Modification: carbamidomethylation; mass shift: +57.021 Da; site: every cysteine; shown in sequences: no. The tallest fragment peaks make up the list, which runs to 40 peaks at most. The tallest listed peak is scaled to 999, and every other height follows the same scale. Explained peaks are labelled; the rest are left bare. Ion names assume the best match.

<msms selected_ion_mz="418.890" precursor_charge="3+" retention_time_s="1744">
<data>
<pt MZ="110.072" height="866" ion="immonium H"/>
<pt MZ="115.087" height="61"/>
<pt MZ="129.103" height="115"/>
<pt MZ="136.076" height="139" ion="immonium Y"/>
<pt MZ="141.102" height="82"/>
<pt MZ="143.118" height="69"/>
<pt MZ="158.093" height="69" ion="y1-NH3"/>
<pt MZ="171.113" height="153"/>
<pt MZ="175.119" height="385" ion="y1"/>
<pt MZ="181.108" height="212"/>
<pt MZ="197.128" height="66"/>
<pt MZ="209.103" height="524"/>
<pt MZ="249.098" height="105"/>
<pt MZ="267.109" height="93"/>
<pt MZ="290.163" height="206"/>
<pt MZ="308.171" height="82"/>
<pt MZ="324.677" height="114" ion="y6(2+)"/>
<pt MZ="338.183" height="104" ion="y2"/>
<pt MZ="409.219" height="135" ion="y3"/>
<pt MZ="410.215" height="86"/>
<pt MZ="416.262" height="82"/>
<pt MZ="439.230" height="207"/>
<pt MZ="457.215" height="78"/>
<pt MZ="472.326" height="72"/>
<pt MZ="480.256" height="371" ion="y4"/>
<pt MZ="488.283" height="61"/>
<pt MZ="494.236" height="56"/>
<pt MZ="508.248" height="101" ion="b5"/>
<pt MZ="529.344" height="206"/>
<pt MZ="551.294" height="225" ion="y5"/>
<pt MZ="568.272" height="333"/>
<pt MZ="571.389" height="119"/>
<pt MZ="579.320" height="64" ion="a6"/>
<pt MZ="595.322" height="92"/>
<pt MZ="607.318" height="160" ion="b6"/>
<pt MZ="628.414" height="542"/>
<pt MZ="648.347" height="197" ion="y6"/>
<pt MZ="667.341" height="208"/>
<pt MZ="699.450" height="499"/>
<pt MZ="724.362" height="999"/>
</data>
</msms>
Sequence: LAEHGVPAAAYR, probability 0.99
Modified residues: none
Formula: C56H87N17O16
Share of listed intensity explained: 35%
Bond coverage: 7 of 11
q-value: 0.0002
From protein: TNT domain-containing protein (RAM_47905, A0A9R0P923)
Organism: Amycolatopsis mediterranei
Probably co-isolated: HAVIALGR, 2+, precursor 418.76. Ions: b2 209.103, b3 308.171, y4 416.262, y5 529.344, y6 628.414, y7 699.450

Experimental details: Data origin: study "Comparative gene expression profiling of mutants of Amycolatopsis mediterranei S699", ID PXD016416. Species of origin: Amycolatopsis mediterranei S699. Protease for the digest: trypsin. Acquisition was done on Q Exactive.